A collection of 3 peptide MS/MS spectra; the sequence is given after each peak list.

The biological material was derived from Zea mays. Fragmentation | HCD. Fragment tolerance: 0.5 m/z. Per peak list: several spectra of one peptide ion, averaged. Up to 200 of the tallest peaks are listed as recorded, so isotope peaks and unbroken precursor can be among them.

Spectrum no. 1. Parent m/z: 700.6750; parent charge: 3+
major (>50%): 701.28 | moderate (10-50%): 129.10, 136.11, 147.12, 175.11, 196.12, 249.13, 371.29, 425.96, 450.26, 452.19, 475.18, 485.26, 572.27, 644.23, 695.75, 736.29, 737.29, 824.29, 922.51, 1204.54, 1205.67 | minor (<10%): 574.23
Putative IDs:
* QLFEGSPHAPNVSSSSSNVR | 90%
Marked peaks:
175.11: y(1)
475.18: y(4)
736.29: y(7)
922.51: y(9)
1204.54: y(12)
644.23: b(6)-H2O
737.29: y(7)+i
1205.67: y(12)+i

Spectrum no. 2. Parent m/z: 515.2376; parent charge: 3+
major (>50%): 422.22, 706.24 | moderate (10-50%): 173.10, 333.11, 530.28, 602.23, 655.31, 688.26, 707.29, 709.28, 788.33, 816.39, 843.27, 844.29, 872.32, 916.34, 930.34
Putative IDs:
* QGSIVESHEEDASR | 90%
Marked peaks:
333.11: y(3)
706.24: y(6)
843.27: y(7)
422.22: y(7)^2
930.34: y(8)
530.28: y(9)^2
688.26: y(6)-H2O
707.29: y(6)+i
844.29: y(7)+i

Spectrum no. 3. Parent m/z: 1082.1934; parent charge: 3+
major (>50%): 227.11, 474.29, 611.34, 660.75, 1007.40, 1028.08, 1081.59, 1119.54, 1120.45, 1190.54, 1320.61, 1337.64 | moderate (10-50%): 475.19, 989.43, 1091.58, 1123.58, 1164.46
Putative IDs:
* LTGHSHFVQDVVLSSDGQFALSGSWDGELR | 90%
Marked peaks:
474.29: y(4)
1119.54: y(10)
1190.54: y(11)
1337.64: y(12)
1007.40: b(9)
611.34: b(11)^2
1320.61: b(12)
660.75: b(12)^2
1028.08: b(19)^2
989.43: b(9)-H2O or y(9)-NH3
1120.45: y(10)+i